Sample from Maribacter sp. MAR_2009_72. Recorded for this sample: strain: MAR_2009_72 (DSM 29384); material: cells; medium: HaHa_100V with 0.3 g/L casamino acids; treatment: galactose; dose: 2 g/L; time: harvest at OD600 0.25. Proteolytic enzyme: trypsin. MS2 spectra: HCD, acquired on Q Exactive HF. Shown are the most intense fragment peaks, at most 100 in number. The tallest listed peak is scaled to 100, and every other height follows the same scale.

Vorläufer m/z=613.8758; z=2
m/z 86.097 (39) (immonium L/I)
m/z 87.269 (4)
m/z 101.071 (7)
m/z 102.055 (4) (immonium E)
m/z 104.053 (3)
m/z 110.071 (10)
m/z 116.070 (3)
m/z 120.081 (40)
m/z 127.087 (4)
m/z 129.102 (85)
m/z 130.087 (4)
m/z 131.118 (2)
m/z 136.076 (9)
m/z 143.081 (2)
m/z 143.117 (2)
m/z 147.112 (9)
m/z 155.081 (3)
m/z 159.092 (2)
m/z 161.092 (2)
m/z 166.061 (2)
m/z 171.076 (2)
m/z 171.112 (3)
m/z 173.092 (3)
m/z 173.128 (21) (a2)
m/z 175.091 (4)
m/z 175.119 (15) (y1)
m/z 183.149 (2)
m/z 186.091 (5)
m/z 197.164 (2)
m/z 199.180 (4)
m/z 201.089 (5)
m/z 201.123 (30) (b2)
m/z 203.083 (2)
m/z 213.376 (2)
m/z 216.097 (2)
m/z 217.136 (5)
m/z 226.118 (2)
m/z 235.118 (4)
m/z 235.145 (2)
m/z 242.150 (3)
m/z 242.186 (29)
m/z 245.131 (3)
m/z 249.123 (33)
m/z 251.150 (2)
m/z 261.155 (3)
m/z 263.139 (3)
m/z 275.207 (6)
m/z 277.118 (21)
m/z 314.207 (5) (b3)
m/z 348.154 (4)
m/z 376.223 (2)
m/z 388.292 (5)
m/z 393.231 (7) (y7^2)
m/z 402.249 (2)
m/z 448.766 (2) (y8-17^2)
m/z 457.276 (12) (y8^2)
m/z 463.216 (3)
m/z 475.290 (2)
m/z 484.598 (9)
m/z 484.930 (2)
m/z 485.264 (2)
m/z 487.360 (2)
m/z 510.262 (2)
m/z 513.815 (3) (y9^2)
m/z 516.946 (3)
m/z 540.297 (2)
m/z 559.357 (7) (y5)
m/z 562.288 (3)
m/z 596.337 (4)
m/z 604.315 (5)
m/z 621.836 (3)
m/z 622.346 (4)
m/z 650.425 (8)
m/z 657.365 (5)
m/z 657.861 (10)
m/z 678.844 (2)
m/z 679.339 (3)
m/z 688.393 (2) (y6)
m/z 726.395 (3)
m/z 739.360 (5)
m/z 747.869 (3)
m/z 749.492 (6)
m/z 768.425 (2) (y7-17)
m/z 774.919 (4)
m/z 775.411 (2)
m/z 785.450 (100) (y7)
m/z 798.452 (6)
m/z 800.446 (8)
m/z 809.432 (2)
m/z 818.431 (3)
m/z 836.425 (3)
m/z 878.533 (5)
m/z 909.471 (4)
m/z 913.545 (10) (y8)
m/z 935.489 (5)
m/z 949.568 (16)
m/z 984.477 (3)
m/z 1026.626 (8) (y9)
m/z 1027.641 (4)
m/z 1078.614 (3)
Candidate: SILKPEGLLTR (0.99)
Mods: none | Precursor error: -1.9 ppm | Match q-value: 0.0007
Probable co-eluting peptide: FEAEVYVLKK [z=2] - y1 147.112, y2 275.207, b2 277.118, b3 348.154, y3 388.292, y4 487.360, y5 650.425, y6 749.492, y7 878.533, y8 949.568, y9 1078.614